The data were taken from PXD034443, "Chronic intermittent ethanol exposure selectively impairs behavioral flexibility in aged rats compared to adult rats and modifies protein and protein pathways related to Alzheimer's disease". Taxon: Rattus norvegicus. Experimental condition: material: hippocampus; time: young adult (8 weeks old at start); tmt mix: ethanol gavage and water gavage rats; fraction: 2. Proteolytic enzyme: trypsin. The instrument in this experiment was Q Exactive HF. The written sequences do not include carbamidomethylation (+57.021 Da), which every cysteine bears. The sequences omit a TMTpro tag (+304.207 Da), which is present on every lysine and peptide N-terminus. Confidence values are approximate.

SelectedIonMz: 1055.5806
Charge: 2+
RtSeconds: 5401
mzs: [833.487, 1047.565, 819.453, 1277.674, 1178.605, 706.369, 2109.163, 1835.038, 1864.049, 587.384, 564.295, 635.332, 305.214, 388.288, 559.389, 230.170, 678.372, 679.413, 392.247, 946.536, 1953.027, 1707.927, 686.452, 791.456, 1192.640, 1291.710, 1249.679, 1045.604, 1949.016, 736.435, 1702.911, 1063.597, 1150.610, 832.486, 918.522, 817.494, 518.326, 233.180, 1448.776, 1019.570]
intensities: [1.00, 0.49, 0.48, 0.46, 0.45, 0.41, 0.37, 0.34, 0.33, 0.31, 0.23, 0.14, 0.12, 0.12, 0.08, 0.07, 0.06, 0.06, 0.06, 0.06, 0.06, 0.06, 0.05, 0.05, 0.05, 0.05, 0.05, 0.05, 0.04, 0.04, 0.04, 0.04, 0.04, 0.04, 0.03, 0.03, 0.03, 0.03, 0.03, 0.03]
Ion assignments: 679.41 y3 +KPM, 736.44 y4 +G, 833.49 y5 +P, 1063.60 y7 +MV, 1192.64 y8 +E, 1291.71 y9 +V, 392.25 b1 +S, 564.30 b3 +GD, 635.33 b4 +A, 706.37 b5 +A, 819.45 b6 +I, 918.52 b7 +V, 1047.57 b8 +E, 1178.61 b9 +M, 1277.67 b10 +V, 1864.05 b13 +PGK, 678.37 a5, 791.46 a6, 1019.57 a8, 1150.61 a9, 1249.68 a10, 587.38 internal PGK, 686.45 internal VPGK, 305.21 whole tag
Sequence: SGDAAIVEMVPGKPM 99%
PTMs: only the fixed ones
Matched intensity: 78%
Measured neutral mass: 2109.147 Da
Termini: one end was not made by the enzyme